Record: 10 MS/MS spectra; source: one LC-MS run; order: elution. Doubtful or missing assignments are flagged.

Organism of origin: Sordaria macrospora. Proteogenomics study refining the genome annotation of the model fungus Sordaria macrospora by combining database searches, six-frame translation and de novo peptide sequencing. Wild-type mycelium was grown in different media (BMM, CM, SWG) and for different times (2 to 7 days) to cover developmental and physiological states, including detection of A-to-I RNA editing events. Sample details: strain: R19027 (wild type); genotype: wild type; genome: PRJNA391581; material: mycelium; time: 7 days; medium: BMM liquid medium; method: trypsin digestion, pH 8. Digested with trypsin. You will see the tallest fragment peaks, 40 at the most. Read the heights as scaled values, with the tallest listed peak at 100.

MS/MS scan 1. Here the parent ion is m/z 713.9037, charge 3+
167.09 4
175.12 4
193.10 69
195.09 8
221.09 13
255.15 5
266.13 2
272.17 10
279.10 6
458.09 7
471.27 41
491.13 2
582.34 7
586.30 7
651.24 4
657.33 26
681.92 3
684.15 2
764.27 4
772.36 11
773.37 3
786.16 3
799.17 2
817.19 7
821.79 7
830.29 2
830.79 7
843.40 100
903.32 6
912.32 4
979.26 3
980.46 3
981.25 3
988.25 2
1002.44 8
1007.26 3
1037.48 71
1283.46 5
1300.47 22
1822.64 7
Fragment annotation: no ion series assigned
Rank 1: unidentified

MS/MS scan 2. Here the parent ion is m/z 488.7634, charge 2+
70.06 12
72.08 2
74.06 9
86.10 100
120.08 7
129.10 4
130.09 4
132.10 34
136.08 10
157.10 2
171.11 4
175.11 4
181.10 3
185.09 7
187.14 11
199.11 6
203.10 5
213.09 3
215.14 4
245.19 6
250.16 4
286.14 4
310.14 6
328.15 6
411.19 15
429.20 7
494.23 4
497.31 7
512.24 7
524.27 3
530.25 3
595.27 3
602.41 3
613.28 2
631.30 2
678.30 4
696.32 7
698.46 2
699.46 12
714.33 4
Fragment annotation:
y_1: 132.10
y_2: 245.19
b_2: 203.10
b_6: 631.30
b_2-H2O: 185.09
b_3-H2O: 286.14
b_6-H2O: 613.28
b_7-H2O: 714.33
a_1: 74.06
a_2: 175.11
int(TP-CO): 171.11
int(TP-H2O): 181.10
int(TL-CO): 187.14
int(TP): 199.11
int(TL): 215.14
int(PTE-H2O): 310.14
int(PTE): 328.15
int(TPTE): 429.20
imm. P: 70.06
imm. L/I: 86.10
Rank 1: TTTPTETLL [medium, 80%]

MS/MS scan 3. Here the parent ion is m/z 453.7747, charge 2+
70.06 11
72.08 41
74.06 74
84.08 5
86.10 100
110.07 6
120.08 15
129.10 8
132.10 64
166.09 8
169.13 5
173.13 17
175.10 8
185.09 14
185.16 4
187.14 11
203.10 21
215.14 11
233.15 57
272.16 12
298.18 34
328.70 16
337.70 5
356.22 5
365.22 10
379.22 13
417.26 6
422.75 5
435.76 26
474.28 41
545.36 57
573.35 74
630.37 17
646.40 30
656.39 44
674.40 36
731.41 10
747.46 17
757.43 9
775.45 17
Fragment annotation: no ion series assigned
Rank 1: unknown

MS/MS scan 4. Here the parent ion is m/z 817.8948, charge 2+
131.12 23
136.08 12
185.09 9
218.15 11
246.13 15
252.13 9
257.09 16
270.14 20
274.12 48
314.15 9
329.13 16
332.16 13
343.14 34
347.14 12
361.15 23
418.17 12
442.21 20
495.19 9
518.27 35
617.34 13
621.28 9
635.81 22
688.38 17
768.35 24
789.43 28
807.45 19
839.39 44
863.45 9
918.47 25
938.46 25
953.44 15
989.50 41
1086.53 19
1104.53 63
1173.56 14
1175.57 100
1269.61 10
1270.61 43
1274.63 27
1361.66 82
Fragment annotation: no ion series assigned
Rank 1: none found

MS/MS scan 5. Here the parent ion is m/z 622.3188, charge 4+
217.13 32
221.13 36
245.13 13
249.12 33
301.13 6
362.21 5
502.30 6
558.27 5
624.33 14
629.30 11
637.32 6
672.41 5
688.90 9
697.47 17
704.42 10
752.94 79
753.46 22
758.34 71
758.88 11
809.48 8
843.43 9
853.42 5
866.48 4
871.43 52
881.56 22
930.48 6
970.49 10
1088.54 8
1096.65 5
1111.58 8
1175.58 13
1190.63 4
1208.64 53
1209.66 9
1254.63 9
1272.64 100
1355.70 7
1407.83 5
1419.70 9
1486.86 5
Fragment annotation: no ion series assigned
Rank 1: not identified
Seems to contain ions of: TFLPPTLSQPSPALLRK (3+), giving b_2 249.12, b_3 362.21, y_6 697.47, y_8 881.56, y_10 1096.65, y_13 1407.83

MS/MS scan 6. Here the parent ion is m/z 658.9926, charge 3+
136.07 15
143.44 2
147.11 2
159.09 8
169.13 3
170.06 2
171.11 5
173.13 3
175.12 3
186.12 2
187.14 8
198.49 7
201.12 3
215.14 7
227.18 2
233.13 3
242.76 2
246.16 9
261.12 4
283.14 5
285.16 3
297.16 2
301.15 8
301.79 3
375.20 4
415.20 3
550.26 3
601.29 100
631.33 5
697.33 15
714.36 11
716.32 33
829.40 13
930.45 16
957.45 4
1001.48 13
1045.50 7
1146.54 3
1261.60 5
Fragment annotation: no ion series assigned
Rank 1: not identified

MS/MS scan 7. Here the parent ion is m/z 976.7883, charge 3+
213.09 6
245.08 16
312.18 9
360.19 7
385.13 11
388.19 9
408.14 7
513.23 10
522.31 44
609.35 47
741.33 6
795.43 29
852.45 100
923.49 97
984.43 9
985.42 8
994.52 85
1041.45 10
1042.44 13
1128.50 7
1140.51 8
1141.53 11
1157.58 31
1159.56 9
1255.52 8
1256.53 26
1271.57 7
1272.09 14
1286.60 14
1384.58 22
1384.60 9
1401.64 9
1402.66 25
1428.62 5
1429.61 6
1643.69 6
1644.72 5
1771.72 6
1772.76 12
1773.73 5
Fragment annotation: no ion series assigned
Rank 1: not identified

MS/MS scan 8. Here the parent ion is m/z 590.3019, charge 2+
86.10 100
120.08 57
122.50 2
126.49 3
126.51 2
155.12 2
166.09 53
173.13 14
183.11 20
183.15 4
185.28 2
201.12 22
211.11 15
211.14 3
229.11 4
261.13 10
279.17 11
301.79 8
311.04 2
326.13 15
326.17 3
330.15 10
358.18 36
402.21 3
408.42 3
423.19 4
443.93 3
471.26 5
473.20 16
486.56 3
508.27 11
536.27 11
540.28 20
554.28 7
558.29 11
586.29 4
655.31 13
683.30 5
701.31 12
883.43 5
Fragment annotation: no ion series assigned
Rank 1: no confident match

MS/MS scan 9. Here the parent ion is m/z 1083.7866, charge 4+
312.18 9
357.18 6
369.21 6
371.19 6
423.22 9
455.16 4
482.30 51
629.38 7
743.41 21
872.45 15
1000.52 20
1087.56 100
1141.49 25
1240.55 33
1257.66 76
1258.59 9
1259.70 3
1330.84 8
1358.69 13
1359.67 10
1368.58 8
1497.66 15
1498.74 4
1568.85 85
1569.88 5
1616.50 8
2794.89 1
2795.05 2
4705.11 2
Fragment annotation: no ion series assigned
Rank 1: no reliable match

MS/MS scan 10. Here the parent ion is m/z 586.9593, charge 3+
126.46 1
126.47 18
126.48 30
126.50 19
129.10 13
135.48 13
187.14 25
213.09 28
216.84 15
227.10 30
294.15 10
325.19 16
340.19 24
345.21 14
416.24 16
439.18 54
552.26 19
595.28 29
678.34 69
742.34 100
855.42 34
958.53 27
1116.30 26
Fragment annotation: no ion series assigned
Rank 1: no confident match